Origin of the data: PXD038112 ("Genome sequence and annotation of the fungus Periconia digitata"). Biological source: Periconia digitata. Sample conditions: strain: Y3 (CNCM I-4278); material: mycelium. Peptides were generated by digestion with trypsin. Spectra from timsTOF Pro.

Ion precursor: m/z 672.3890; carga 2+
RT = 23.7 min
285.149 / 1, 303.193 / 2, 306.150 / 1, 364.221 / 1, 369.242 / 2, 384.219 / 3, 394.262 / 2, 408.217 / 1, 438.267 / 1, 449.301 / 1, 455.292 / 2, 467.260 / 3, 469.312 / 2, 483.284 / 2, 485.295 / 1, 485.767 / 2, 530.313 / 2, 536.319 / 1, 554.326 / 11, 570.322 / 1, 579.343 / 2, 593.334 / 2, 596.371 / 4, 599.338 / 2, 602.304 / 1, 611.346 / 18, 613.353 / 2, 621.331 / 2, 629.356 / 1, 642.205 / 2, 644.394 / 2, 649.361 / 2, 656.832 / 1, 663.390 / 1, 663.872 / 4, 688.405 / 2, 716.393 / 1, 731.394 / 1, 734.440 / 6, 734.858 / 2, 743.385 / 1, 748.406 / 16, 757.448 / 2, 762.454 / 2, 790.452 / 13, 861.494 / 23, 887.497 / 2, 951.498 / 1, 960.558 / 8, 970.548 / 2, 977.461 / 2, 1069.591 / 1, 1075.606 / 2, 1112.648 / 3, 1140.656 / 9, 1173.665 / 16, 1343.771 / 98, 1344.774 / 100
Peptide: GLNVVLHGPPGVGK
Confidence in the match: very strong
Modifications: none
Formula: C61H102N18O16
Theoretical neutral mass: 1342.7721 Da
Precursor mass error: -6.4 ppm
Matched intensity: 85%
Bonds covered: 10 of 13
Protein match: AAA+ ATPase domain-containing protein (PDIGIT_LOCUS7208, A0A9W4UF31)
Measured neutral mass: 1342.763 Da
Order taken from the database: G1-L2, P10-V12
Peak labels:
285.149 → b3
384.219 → b4
455.292 → a5
483.284 → b5
530.313 → y11++
554.326 → y6
579.343 → b6-NH3
596.371 → b6
599.338 → b13++
611.346 → y7
663.390 → parent-H2O++
663.872 → parent-NH3++
716.393 → b7-NH3
748.406 → y8
762.454 → a8
790.452 → b8
861.494 → y9
887.497 → b9
960.558 → y10
1112.648 → a12
1140.656 → b12
1173.665 → y12
1343.771 → parent
1344.774 → parent isotope